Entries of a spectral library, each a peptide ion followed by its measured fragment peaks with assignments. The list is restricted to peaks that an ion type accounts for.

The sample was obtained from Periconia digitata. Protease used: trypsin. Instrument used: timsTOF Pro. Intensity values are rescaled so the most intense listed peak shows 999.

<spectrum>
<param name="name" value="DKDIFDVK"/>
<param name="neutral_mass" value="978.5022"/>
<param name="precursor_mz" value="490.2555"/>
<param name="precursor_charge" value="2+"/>
<mass>244.124 359.154 602.277 619.304 621.351 718.362 734.330 736.385 815.387 833.409 979.508</mass>
<rel>73 336 323 228 619 82 794 999 36 87 547</rel>
<ion>"b2" "b3" "b5-17" "b5" "y5" "y6-18" "b6" "y6" "b7-18" "b7" "p"</ion>
</spectrum>
Est. probability: 99%

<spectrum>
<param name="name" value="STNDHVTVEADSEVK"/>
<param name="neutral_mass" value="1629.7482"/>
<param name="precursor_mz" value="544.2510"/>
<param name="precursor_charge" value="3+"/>
<mass>367.132 389.180 462.251 537.197 555.213 577.279 585.259 631.295 636.268 648.315 654.275 656.299 737.315 755.326 759.350 760.345 777.355 826.402 836.388 854.397 876.409 959.465 977.471 983.444 1037.449 1054.481 1076.542 1424.660 1442.660 1526.697 1543.714</mass>
<rel>28 30 117 113 86 407 36 24 40 548 91 41 299 344 32 52 574 67 89 281 159 26 153 65 36 49 27 140 999 33 345</rel>
<ion>"internal NDH" "y7(2+)" "y4" "b5-18" "b5" "y5" "b11(2+)" "y6-17" "b6-18" "y6" "b6" "y12-17(2+)" "b7-18" "b7" "y7-18" "y7-17" "y7" "a8" "b8-18" "b8" "y8" "y9-18" "y9" "b9" "b10-17" "b10" "y10" "y13-18" "y13" "y14-17" "y14"</ion>
</spectrum>
Est. probability: 99%

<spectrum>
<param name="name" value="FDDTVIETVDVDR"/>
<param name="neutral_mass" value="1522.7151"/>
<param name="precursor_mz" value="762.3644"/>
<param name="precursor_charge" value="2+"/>
<mass>389.207 429.229 431.173 461.166 479.175 504.234 523.274 560.226 578.238 691.323 704.350 815.386 833.393 921.409 946.481 1002.464 1045.547 1146.603 1261.619</mass>
<rel>49 58 53 65 355 84 46 361 273 138 361 37 727 67 999 51 256 39 83</rel>
<ion>"y3" "internal DTVI" "internal DDTV" "b4-18" "b4" "y4" "y9(2+)" "b5-18" "b5" "b6" "y6" "y7-18" "y7" "b8" "y8" "b9-18" "y9" "y10" "y11"</ion>
</spectrum>
Est. probability: 99%

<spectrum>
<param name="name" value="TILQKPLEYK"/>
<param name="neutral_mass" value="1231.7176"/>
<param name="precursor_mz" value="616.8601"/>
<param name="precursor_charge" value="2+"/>
<mass>310.170 328.219 421.202 456.277 608.348 649.351 759.441 777.447 887.480 905.505 923.554 1001.569 1018.589 1232.714</mass>
<rel>12 12 13 10 20 216 13 173 40 152 46 33 480 999</rel>
<ion>"y2" "b3" "y3-18" "b4" "p-17(2+)" "y5" "y6-18" "y6" "y7-18" "y7" "b8" "y8-17" "y8" "p"</ion>
</spectrum>
Est. probability: 99%